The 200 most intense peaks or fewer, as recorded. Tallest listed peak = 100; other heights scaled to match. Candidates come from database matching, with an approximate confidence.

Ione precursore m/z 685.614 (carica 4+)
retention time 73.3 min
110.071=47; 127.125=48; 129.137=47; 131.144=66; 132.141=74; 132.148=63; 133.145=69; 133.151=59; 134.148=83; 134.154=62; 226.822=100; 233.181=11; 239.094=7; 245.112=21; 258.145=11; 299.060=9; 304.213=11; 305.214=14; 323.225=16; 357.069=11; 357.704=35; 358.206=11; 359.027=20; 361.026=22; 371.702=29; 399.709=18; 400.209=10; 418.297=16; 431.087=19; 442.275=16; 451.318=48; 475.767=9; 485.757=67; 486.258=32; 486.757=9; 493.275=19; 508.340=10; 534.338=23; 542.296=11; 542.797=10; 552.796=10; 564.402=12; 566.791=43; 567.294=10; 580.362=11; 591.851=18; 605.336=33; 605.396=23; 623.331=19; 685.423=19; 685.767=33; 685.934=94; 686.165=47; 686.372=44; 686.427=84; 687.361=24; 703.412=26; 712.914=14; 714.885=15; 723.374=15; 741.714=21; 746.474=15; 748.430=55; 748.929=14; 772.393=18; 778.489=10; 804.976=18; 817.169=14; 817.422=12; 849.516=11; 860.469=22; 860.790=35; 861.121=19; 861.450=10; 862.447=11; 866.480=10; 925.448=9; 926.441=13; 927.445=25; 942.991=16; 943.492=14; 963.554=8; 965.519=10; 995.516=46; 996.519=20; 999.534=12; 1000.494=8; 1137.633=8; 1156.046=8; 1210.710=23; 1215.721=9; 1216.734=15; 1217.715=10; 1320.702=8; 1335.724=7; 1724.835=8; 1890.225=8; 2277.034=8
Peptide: (tmtpro)-HYHLDLLDQYAGTWDK(tmtpro)R
P(correct): 0.99
Modified residues: a TMTpro tag on the N-terminus and a TMTpro tag on K16
Chemical formula: C113[13C]14H189N29[15N]4O34
Intensity explained: 38%
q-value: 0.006
Source protein: DNA repair protein RecN (recN, Q6MII4)
Precursor neutral mass: 2738.427 Da
Residues whose order the peaks leave open: Q9-Y10, A11-D15, K16-R17
Peak labels:
ion	m/z
y2²⁺	304.21
y7	1137.63
y9²⁺	714.89
y10²⁺	772.39
y13²⁺	942.99
y14²⁺	999.53
b1	442.28
b2	605.34
b3²⁺	371.70
b5²⁺	485.76
b6²⁺	542.30
b14-H2O²⁺	1000.49
imm(H)	110.07
intact tag	305.21
reporter	127.13
reporter	129.14
reporter	131.14
reporter	132.14
reporter	132.15
reporter	133.15
reporter	133.15
reporter	134.15
reporter	134.15
b5²⁺ iso1	486.26
b5²⁺ iso2	486.76
b6²⁺ iso1	542.80
y13²⁺ iso1	943.49

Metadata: The sample derives from Bdellovibrio bacteriovorus HD100. Sample details: strain: HD100 and K-12 MG1655; material: cell pellet; genotype: wild type; medium: Ca/HEPES buffer. Digestion: trypsin. Spectra from Orbitrap Fusion Lumos.